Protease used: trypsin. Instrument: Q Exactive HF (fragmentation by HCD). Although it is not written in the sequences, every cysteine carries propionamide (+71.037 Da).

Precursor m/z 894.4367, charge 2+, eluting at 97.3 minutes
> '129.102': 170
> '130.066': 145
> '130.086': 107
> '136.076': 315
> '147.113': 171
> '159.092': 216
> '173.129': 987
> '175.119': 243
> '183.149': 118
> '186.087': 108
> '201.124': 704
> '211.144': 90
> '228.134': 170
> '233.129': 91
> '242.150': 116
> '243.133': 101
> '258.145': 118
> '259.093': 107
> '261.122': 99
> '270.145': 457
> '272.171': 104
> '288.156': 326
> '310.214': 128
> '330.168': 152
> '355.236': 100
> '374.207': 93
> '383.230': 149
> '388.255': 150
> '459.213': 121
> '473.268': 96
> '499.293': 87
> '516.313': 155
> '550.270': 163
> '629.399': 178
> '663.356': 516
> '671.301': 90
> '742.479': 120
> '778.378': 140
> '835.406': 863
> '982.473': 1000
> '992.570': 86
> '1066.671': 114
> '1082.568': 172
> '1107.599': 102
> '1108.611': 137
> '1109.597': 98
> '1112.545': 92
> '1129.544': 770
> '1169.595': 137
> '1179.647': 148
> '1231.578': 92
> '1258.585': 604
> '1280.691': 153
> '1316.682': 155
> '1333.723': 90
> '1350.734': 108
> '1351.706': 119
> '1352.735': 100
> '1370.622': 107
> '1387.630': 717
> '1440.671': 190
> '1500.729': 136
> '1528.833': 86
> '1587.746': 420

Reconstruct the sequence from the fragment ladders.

The uncharged mass of the precursor at m/z 894.4367 (2+) is 1786.859 Da.

Start at 19.018 (water plus a proton) and follow the y series from the C-terminus:
y1 175.119: +156.101 = R
y? 550.270: +375.151 = a gap that this step does not resolve
y? 663.356: +113.086 = L/I
y? 778.378: +115.022 = D
y? 835.406: +57.028 = G
y? 982.473: +147.067 = F
y? 1129.544: +147.071 = F
y? 1258.585: +129.041 = E
y? 1387.630: +129.045 = E
y? 1587.746: +200.116 = a gap that could be L/I + S, or T + V
From the last y ion to the whole peptide (MH+): 200.12 = a gap that could be L/I + S, or T + V

b ladder as read from the N-terminus, with a proton (1.007) as the base:
b2 201.124: +200.117 = a gap that could be L/I + S, or T + V
b3 288.156: +87.032 = S

Given the precursor mass, the b ion at 288.156 and the y ion at 1387.630 break bonds that are 113.09 apart: L/I

Sequence with mass gaps: <gap 200.117>SLEEFFGDL<gap 375.151>R. I and L are not distinguished.

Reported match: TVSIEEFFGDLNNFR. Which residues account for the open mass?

Gap 200.117 -> TV (200.116)
Gap 375.151 -> NNF (375.154)
The whole peptide comes to 1786.853 Da, against 1786.859 measured.

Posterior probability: 0.99
Ion assignments: y8+ = 982.473 | a2+ = 173.129 | y7+ = 835.406 | y9+ = 1129.544 | y11+ = 1387.630 | b2+ = 201.124 | y10+ = 1258.585 | y5+ = 663.356 | b3-H2O+ = 270.145 | y13+ = 1587.746 | b3+ = 288.156 | y1+ = 175.119 | internal LN = 228.134 | y4+ = 550.270 | internal SIE = 330.168 | b4-H2O+ = 383.230 | y6+ = 778.378 | internal EE = 259.093 | internal IE = 243.133